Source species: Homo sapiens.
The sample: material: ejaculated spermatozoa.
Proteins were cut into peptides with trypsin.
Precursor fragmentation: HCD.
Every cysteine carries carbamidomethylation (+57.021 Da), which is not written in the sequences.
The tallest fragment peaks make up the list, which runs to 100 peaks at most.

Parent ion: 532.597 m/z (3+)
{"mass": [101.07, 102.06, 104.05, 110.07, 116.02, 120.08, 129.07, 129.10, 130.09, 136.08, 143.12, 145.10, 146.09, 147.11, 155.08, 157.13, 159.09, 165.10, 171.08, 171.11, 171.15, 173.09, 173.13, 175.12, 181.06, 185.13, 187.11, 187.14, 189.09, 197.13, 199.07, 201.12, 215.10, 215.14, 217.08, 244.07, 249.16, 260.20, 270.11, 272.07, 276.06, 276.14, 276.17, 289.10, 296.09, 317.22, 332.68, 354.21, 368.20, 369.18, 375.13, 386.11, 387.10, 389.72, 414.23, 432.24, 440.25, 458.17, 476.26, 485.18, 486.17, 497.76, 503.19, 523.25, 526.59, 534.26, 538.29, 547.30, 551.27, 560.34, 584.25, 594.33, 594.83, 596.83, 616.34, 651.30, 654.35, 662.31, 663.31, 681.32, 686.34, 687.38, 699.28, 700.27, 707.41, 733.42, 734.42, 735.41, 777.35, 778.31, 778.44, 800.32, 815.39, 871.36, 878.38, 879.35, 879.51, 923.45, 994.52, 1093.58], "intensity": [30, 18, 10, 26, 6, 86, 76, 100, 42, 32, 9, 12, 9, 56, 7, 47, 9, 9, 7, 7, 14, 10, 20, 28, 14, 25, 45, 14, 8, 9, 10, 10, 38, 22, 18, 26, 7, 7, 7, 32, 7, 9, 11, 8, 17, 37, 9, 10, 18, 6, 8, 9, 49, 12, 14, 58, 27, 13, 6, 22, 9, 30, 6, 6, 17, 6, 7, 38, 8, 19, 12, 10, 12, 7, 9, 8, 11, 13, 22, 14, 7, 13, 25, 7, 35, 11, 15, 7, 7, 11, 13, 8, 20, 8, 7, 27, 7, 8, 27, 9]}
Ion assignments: y1 147.11 | y2 260.20 | y3 317.22 | y4 432.24 | y5 560.34 | y6 707.41 | y6²⁺ 354.21 | y7 778.44 | y7²⁺ 389.72 | y8²⁺ 440.25 | y9 994.52 | y9²⁺ 497.76 | y10 1093.58 | y10²⁺ 547.30 | y11²⁺ 596.83 | y12²⁺ 654.35 | b2 289.10 | b4 503.19 | y1-H2O 129.10 | y1-NH3 130.09 | y4-H2O 414.23 | y10-H2O²⁺ 538.29 | b2-NH3 272.07 | b3-H2O 386.11 | b3-NH3 387.10 | b4-H2O 485.18 | b4-NH3 486.17 | b5-H2O 584.25 | b6-H2O 699.28 | b6-NH3 700.27 | b7-H2O 800.32 | b8-H2O 871.36 | a1 101.07 | precursor-H2O³⁺ 526.59 | int GL-CO 143.12 | int TA-CO 145.10 | int TA-H2O 155.08 | int GL 171.11 | int TA 173.09 | int DV-CO 187.11 | int DT-CO 189.09 | int DT-H2O 199.07 | int DV 215.10 | int DT 217.08 | int CD 276.06 | int FK 276.17 | int CDV 375.13 | imm(F) 120.08
Top hit: QCDVVDTAFKN[Deamidated]GLK
P(correct): 0.99
PTMs: deamidation on N11
Monoisotopic mass: 1594.7661 Da
Bond coverage: 12 of 13
From protein: Tektin-1 (TEKT1, Q969V4)
Residues: 256-269
Order not shown by the fragments: Q1-C2